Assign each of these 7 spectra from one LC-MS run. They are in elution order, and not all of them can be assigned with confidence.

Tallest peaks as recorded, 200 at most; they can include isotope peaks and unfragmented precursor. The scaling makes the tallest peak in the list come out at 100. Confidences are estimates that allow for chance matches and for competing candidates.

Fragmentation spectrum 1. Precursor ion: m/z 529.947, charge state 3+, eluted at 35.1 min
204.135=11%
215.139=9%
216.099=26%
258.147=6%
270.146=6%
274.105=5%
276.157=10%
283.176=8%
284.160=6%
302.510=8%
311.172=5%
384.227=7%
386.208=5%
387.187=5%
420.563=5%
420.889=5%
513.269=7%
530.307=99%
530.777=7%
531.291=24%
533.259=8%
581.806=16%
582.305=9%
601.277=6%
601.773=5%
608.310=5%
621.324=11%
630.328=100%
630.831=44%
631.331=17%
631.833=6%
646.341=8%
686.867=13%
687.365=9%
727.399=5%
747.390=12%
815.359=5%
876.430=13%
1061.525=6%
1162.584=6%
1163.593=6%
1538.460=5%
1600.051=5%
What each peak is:
- 215.139: int. TL
- 216.099: b2
- 258.147: y2-H2O
- 276.157: y2
- 311.172: b3-H2O
- 384.227: int. PTK(+57.02)
- 386.208: y3-H2O
- 387.187: y3-NH3
- 513.269: int. PTK(+57.02)E
- 533.259: y4
- 581.806: y9++
- 582.305: y9++ isotope
- 621.324: y10-H2O++
- 630.328: y10++
- 630.831: y10++ isotope
- 631.331: y10++ 2nd isotope
- 631.833: y10++ 3rd isotope
- 646.341: y5
- 686.867: y11++
- 687.365: y11++ isotope
- 727.399: int. PTK(+57.02)ETI
- 747.390: y6
- 876.430: y7
- 1162.584: y9
- 1163.593: y9 isotope
Match: NTLPTK(+57.02)ETIEQEK, 0.75

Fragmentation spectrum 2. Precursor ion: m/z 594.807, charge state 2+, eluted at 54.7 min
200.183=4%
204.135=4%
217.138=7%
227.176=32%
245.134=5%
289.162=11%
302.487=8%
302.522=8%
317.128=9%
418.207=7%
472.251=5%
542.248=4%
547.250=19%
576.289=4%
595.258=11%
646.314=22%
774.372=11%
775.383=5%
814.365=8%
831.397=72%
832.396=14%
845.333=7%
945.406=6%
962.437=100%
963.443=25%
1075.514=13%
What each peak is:
- 217.138: int. LM-CO
- 227.176: b2
- 245.134: int. LM
- 289.162: y2
- 317.128: int. MGQ
- 418.207: y3
- 547.250: y4
- 646.314: y5
- 774.372: y6
- 814.365: y7-NH3
- 831.397: y7
- 832.396: y7 isotope
- 945.406: y8-NH3
- 962.437: y8
- 963.443: y8 isotope
- 1075.514: y9
Match: LLMGQVEENR, 0.99

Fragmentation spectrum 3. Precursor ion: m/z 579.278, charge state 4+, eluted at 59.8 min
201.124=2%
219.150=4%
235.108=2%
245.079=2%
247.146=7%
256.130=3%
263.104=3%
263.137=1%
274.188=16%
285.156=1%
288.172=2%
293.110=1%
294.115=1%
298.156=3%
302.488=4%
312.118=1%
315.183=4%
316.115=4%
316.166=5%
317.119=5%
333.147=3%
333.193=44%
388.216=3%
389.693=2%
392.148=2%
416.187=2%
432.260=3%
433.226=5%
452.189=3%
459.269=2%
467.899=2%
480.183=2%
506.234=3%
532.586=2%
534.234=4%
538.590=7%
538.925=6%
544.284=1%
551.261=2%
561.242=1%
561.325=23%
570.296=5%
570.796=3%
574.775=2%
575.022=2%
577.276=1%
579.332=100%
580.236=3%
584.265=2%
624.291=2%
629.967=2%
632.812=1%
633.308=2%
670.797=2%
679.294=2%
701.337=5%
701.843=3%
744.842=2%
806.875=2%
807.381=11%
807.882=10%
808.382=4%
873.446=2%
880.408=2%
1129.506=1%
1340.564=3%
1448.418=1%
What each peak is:
- 274.188: y2
- 312.118: b3-NH3
- 467.899: y11+++
- 506.234: y12+++
- 538.590: y13+++
- 538.925: y13+++ isotope
- 574.775: prec-H2O++++
- 575.022: prec-NH3++++
- 584.265: b6-H2O
- 624.291: b12-NH3++
- 632.812: b12++
- 633.308: b12++ isotope
- 701.337: b7
- 807.381: y13++
- 807.882: y13++ isotope
- 808.382: y13++ 2nd isotope
Match: QAEVSSVPDHLTSC(+119.00)VRPDVR, 0.35

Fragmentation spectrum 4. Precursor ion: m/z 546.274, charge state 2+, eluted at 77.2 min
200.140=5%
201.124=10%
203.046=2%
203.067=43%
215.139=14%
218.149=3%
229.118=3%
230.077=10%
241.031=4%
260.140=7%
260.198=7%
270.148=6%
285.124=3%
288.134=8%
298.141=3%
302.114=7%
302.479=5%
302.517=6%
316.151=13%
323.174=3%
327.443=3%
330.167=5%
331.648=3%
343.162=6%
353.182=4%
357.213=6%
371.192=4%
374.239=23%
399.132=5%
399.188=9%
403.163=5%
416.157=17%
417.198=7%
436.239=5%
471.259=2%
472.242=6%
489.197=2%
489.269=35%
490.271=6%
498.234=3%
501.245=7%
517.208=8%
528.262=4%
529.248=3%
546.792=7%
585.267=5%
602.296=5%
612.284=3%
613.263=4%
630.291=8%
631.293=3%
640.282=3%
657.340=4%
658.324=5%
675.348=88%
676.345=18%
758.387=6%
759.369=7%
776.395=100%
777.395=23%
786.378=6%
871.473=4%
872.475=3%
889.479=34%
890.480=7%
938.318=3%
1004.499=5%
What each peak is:
- 201.124: int. DL-CO
- 203.067: b2
- 215.139: int. LT
- 229.118: int. DL
- 230.077: int. DN
- 260.140: int. TW-CO
- 260.198: y2
- 288.134: int. TW
- 298.141: b3-H2O
- 302.114: int. WD
- 316.151: b3
- 330.167: int. DLT
- 343.162: int. DNL
- 357.213: y3-NH3
- 374.239: y3
- 399.188: b4-H2O
- 403.163: int. TWD
- 416.157: int. WDN
- 417.198: b4
- 436.239: y7-H2O++
- 471.259: y4-H2O
- 472.242: y4-NH3
- 489.269: y4
- 490.271: y4 isotope
- 517.208: int. TWDN
- 585.267: b5-H2O
- 657.340: y5-H2O
- 658.324: y5-NH3
- 675.348: y5
- 676.345: y5 isotope
- 758.387: y6-H2O
- 759.369: y6-NH3
- 776.395: y6
- 777.395: y6 isotope
- 871.473: y7-H2O
- 872.475: y7-H2O isotope
- 889.479: y7
- 890.480: y7 isotope
- 1004.499: y8
Match: SDLTWDNLK, 0.99

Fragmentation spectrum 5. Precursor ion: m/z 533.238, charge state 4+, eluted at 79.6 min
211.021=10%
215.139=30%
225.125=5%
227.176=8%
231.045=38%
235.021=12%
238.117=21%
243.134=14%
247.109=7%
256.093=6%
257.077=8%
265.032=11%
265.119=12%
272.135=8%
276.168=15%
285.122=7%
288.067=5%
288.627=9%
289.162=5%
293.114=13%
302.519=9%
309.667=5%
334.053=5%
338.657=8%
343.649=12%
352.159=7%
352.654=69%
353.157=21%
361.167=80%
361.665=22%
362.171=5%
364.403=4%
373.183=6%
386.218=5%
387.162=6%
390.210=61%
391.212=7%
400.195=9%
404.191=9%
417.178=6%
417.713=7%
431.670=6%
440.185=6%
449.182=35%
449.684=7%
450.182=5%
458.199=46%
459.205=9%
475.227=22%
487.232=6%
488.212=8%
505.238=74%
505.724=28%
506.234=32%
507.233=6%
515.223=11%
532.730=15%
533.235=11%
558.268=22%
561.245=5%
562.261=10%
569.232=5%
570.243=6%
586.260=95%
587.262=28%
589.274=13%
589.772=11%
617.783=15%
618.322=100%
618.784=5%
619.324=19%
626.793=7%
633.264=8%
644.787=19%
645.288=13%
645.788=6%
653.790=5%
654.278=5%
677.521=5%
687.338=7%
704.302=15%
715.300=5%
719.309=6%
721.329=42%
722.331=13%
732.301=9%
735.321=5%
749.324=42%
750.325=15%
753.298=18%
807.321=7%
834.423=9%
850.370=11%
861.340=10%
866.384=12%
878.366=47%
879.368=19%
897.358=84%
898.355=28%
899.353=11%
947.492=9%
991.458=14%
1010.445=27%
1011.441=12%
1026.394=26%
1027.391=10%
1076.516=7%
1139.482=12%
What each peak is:
- 276.168: y2
- 285.122: b5-NH3++
- 309.667: y5++
- 373.183: y3-NH3
- 387.162: int. DRD
- 390.210: y3
- 391.212: y3 isotope
- 400.195: int. RDQ
- 440.185: b4-H2O
- 458.199: b4
- 459.205: b4 isotope
- 487.232: y4-H2O
- 488.212: y4-NH3
- 505.238: y4
- 515.223: int. DRDQ
- 533.235: prec++++
- 558.268: a5
- 561.245: y7-H2O++
- 569.232: b5-NH3
- 570.243: y7++
- 586.260: b5
- 587.262: b5 isotope
- 617.783: y8-H2O++
- 618.322: y5
- 619.324: y5 isotope
- 626.793: y8++
- 721.329: a6
- 722.331: a6 isotope
- 732.301: b6-NH3
- 749.324: b6
- 750.325: b6 isotope
- 850.370: a7
- 861.340: b7-NH3
- 878.366: b7
- 879.368: b7 isotope
- 991.458: b8
- 1026.394: y6
- 1027.391: y6 isotope
- 1139.482: y7
Match: ADRDQYELLC(+305.07)LDNTR, 0.35

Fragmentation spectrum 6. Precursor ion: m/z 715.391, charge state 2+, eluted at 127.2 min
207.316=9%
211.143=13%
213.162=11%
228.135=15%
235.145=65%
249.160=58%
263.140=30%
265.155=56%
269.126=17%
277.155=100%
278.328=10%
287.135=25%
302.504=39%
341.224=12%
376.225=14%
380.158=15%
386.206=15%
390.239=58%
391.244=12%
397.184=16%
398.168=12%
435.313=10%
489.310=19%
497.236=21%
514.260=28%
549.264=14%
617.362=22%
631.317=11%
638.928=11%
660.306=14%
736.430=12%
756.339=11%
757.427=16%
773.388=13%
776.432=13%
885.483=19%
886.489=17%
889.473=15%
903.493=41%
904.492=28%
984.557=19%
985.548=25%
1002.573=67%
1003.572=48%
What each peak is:
- 213.162: int. LV
- 228.135: int. VQ
- 235.145: int. VY-CO
- 249.160: a2
- 263.140: int. VY
- 265.155: y2
- 269.126: int. QGT-H2O
- 277.155: b2
- 287.135: int. QGT
- 376.225: int. YLV
- 386.206: int. VQGT
- 390.239: b3
- 391.244: b3 isotope
- 489.310: b4
- 617.362: b5
- 757.427: b7-H2O
- 885.483: b8-H2O
- 886.489: b8-H2O isotope
- 903.493: b8
- 904.492: b8 isotope
- 984.557: b9-H2O
- 985.548: b9-NH3
- 1002.573: b9
- 1003.572: b9 isotope
Match: LYLVQGTQVYVF, 0.99

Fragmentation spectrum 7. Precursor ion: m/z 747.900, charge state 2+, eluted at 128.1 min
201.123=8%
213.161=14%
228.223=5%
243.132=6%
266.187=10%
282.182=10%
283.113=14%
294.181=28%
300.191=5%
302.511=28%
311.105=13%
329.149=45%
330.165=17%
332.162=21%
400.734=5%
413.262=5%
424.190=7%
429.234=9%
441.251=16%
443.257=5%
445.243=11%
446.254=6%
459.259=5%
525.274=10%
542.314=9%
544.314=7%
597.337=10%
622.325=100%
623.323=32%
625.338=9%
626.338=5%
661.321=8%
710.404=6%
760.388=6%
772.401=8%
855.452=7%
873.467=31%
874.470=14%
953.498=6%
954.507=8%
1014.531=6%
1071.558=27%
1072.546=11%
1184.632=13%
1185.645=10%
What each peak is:
- 201.123: int. SL
- 213.161: b2
- 243.132: int. LE
- 282.182: b3-H2O
- 294.181: int. PPV
- 300.191: b3
- 329.149: y2
- 330.165: int. SLE
- 332.162: int. PAY
- 429.234: int. VSLE
- 441.251: int. PPVF
- 525.274: y4
- 542.314: b5
- 622.325: y5
- 623.323: y5 isotope
- 710.404: b7
- 855.452: b8-H2O
- 873.467: b8
- 874.470: b8 isotope
Match: IVSLEPAYPPVFY, 0.99

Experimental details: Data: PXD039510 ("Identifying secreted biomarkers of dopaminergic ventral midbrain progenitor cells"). The specimen is from Homo sapiens. Secreted proteins from human embryonic stem cell-derived caudal (dopaminergic) and rostral ventral midbrain progenitor cultures were compared by shotgun proteomics to find supernatant biomarkers for quality control of cell therapy products for Parkinson's disease. The two variants differ only by FGF8b addition at day 9 for the caudal condition; global supernatant and extracellular-vesicle enriched fractions were analysed. Sample conditions: method: label-free LC-MS/MS, Q Exactive HF-X. For digestion, trypsin was used. Fragmentation was done with HCD.